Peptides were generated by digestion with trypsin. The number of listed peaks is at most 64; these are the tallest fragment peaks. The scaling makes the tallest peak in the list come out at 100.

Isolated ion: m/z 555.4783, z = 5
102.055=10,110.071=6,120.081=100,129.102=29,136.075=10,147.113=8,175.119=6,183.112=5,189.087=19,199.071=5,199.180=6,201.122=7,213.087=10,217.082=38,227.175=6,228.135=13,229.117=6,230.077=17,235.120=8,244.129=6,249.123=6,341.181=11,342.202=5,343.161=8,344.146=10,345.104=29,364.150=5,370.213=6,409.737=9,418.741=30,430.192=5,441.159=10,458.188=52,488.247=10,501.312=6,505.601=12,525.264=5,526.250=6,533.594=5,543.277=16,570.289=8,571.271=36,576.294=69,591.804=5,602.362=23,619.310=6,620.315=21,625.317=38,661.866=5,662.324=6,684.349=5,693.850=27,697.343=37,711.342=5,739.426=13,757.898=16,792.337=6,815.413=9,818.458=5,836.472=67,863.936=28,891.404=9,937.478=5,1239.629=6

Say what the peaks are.
mz,ion
102.06,imm E
110.07,imm H
120.08,imm F
129.10,y1-H2O
147.11,y1
183.11,int IS-H2O
189.09,int SE-CO
199.07,int SE-H2O
199.18,int LI-CO
201.12,int IS
213.09,int PD
217.08,int SE
227.18,int LI
228.14,b2
229.12,int DL
230.08,int ND
235.12,int PH
244.13,int DK
341.18,int PDK
342.20,int DLI
343.16,b3
344.15,int DDL
345.10,int NDD
364.15,int SEF
370.21,y6²⁺
409.74,y7-H2O²⁺
418.74,y7²⁺
430.19,a4
441.16,b4-NH3
458.19,b4
488.25,int FPDK
501.31,y4
505.60,y13³⁺
543.28,a5
571.27,b5
576.29,y15³⁺
591.80,y10²⁺
602.36,y5
620.32,y11²⁺
625.32,y16³⁺
684.35,b6
693.85,y12²⁺
697.34,y18³⁺
739.43,y6
757.90,y13²⁺
815.41,y14²⁺
818.46,y7-H2O
836.47,y7
863.94,y15²⁺
937.48,y16²⁺
1239.63,y11

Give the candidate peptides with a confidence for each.
INDDLISEFPDKFGSC[Carbamidomethyl]VPHTTRPK
Reliability: confident, 99%

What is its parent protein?
Disks large homolog 2 (Dlg2, Q91XM9), residues 675 to 698.